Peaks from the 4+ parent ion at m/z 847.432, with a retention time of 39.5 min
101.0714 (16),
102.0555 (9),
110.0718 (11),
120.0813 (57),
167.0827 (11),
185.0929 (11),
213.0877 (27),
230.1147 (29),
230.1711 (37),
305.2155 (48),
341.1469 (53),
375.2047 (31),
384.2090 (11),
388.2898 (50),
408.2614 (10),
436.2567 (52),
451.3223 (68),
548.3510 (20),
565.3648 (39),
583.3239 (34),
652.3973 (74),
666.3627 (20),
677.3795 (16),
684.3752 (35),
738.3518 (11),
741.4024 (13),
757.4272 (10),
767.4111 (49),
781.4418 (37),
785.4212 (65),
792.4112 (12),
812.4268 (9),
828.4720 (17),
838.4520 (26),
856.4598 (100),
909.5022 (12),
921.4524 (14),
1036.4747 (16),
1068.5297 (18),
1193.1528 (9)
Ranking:
* (+304.21)-MFTTAPDQVDK(+304.21)EDEDFQESNK(+304.21) [confident]
Mods: a TMTpro tag on the N-terminus, a TMTpro tag on K11 and a TMTpro tag on K21; Monoisotopic mass: 3385.6806 Da; Bond coverage: 10 of 20; Order not shown by the fragments: P6-F16
Ion assignments: {"451.32": "y1 +K(+304.21)", "565.36": "y2 +N", "652.40": "y3 +S", "781.44": "y4 +E", "909.50": "y5 +Q", "436.26": "b1 +(+304.21)-M", "583.32": "b2 +F", "684.38": "b3 +T", "785.42": "b4 +T", "856.46": "b5 +A", "666.36": "b3-H2O", "767.41": "b4-H2O", "838.45": "b5-H2O", "408.26": "a1", "757.43": "a4", "185.09": "int PD-CO", "213.09": "int PD", "341.15": "int PDQ", "677.38": "int DK(+304.21)E", "792.41": "int DK(+304.21)ED", "101.07": "Q immonium", "102.06": "E immonium", "120.08": "F immonium", "305.22": "whole tag"}

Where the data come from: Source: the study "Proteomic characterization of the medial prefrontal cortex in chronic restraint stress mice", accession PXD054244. The sample analysed here came from Mus musculus. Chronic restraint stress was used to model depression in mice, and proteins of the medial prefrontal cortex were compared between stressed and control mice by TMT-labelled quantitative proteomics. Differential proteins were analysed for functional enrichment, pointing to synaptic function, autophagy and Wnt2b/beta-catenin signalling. Sample conditions: material: medial prefrontal cortex. Proteolytic enzyme: trypsin. Acquired on Orbitrap Fusion Lumos.